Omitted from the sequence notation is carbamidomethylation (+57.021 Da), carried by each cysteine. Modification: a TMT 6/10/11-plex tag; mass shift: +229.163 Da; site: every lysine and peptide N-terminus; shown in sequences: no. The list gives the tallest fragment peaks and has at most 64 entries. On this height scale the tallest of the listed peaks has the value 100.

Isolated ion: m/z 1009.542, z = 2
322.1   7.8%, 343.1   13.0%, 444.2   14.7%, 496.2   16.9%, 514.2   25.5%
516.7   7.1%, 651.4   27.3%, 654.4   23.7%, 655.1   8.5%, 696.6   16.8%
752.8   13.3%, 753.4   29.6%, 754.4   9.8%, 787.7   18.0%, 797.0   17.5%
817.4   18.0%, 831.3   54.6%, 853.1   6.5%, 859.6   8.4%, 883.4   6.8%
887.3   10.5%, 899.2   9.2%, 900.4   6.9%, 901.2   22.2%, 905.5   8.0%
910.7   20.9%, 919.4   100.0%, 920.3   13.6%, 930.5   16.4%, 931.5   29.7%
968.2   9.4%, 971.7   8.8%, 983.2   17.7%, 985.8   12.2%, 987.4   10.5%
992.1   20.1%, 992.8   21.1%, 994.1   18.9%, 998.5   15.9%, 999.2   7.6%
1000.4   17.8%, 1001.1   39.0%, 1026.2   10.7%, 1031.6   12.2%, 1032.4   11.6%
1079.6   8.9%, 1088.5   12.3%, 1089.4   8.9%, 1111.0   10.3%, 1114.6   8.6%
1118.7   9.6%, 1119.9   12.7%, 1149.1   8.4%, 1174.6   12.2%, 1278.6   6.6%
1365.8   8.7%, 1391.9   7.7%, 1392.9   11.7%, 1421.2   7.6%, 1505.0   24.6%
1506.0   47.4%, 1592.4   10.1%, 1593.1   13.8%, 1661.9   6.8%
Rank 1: ITPIYLTSCLLSSGTY
Assignment confidence: confident, 99%
Not ruled out: n/a
Intensity explained: 22% | Cleavages seen: 10 of 15 | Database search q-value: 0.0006 | Protein: Tenascin (PAPYR_951, A0ABQ8UT77) | Species: Paratrimastix pyriformis | Observed mass: 2017.069 Da | Termini: one end was not made by the enzyme
Assigned peaks:
322.1   7.8% "y3-H2O", 343.1   13.0% "b1", 444.2   14.7% "b2", 496.2   16.9% "y5-H2O", 514.2   25.5% "y5"
516.7   7.1% "?", 651.4   27.3% "?", 654.4   23.7% "b4", 655.1   8.5% "?", 696.6   16.8% "?"
752.8   13.3% "?", 753.4   29.6% "?", 754.4   9.8% "?", 787.7   18.0% "?", 797.0   17.5% "?"
817.4   18.0% "b5", 831.3   54.6% "?", 853.1   6.5% "?", 859.6   8.4% "?", 883.4   6.8% "?"
887.3   10.5% "?", 899.2   9.2% "?", 900.4   6.9% "?", 901.2   22.2% "?", 905.5   8.0% "?"
910.7   20.9% "?", 919.4   100.0% "?", 920.3   13.6% "?", 930.5   16.4% "b6", 931.5   29.7% "?"
968.2   9.4% "?", 971.7   8.8% "?", 983.2   17.7% "?", 985.8   12.2% "?", 987.4   10.5% "y9"
992.1   20.1% "?", 992.8   21.1% "?", 994.1   18.9% "?", 998.5   15.9% "?", 999.2   7.6% "?"
1000.4   17.8% "p-H2O(2+)", 1001.1   39.0% "?", 1026.2   10.7% "?", 1031.6   12.2% "b7", 1032.4   11.6% "?"
1079.6   8.9% "?", 1088.5   12.3% "y10", 1089.4   8.9% "y10 iso1", 1111.0   10.3% "?", 1114.6   8.6% "?"
1118.7   9.6% "b8", 1119.9   12.7% "?", 1149.1   8.4% "?", 1174.6   12.2% "?", 1278.6   6.6% "b9"
1365.8   8.7% "?", 1391.9   7.7% "b10", 1392.9   11.7% "?", 1421.2   7.6% "?", 1505.0   24.6% "?"
1506.0   47.4% "?", 1592.4   10.1% "?", 1593.1   13.8% "?", 1661.9   6.8% "b13-NH3"

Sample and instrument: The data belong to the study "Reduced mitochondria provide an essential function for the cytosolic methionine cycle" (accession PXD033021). The sample originates from Paratrimastix pyriformis. Sample details: material: cells; tmt channels: differential centrifugation subcellular fractions (LOPIT). Protease: trypsin. Fragmentation by CID; spectra measured on Orbitrap Fusion. Fragment masses are of low resolution, good to about 0.5 m/z.